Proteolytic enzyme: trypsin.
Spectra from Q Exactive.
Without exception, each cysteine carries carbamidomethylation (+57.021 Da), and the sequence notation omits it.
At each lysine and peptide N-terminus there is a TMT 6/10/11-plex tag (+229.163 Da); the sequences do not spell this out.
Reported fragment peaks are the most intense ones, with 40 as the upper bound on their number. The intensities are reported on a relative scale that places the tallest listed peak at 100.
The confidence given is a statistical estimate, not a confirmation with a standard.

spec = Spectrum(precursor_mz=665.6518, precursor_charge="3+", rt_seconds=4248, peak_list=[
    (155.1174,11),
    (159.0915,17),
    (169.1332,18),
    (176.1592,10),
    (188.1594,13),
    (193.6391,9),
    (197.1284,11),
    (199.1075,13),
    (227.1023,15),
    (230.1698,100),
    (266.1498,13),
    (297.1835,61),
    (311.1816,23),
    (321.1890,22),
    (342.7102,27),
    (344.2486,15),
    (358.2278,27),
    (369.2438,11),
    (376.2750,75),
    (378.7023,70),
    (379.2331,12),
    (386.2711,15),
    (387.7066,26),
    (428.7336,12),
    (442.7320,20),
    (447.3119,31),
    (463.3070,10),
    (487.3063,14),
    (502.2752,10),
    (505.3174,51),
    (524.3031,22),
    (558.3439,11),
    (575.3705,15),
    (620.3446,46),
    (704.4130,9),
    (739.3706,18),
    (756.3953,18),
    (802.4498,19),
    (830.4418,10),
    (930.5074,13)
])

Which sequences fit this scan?
RWS(ph)DQLS(ph)LDEK [confident, 99%]

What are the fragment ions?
[(159.09, "imm. W"), (193.64, "b1²⁺"), (230.17, "whole tag"), (321.19, "b3-H3PO4²⁺"), (376.28, "y1"), (378.70, "b4-H3PO4²⁺"), (386.27, "b1"), (442.73, "b5-H3PO4²⁺"), (487.31, "y2-H2O"), (505.32, "y2"), (620.34, "y3"), (756.40, "b4-H3PO4"), (802.45, "y5-H3PO4")]